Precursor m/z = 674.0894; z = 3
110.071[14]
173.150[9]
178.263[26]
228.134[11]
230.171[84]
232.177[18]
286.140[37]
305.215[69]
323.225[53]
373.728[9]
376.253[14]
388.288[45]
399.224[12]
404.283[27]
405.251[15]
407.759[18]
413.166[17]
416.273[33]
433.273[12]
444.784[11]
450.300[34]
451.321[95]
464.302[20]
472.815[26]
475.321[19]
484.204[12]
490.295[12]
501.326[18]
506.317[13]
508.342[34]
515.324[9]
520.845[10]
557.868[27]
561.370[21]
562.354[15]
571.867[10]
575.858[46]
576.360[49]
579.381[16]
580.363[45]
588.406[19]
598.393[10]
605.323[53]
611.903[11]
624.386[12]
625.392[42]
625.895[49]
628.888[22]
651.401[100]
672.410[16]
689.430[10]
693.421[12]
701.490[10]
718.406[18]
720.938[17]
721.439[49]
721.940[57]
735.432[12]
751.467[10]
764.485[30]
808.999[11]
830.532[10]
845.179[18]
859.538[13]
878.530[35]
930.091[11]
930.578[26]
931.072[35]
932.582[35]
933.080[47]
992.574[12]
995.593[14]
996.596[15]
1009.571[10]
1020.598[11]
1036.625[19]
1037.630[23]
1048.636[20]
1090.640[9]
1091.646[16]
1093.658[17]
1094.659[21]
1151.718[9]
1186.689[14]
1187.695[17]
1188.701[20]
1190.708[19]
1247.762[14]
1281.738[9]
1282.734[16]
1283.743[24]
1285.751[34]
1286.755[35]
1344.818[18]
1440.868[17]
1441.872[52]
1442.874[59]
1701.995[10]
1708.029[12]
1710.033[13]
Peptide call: AGK(+304.21)QGLLGINIAEK(+304.21), almost certain, 99%
Mods: a TMTpro tag on K3 and a TMTpro tag on K14 | Elemental formula: C78[13C]14H160N20[15N]4O25 | Theoretical neutral mass: 2019.2338 Da | Mass error: +6.2 ppm | Intensity explained: 30% | Cleavages seen: 11 of 13 | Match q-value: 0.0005 | Protein's organism: Mus musculus | Observed mass: 2019.246 Da | Order taken from the database: A1-K3
Peaks accounted for:
305.215: intact tag
373.728: b5(2+)
451.321: y1
506.317: b8-H2O(2+)
515.324: b8(2+)
561.370: b3
562.354: y2-H2O
571.867: b9(2+)
580.363: y2
628.888: b10(2+)
651.401: y3
689.430: b4
721.439: y11-H2O(2+)
721.940: y11-H2O(2+) isotope
764.485: y4
859.538: b6
878.530: y5
1048.636: y7
1441.872: y11-H2O
1442.874: y11-H2O isotope

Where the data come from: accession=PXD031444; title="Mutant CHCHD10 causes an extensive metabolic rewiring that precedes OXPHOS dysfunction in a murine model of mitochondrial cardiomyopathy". Sample organism: Mus musculus. Recorded for this sample: material: heart. Proteolysis was carried out with trypsin. Spectra from Orbitrap Fusion Lumos, fragmentation method HCD.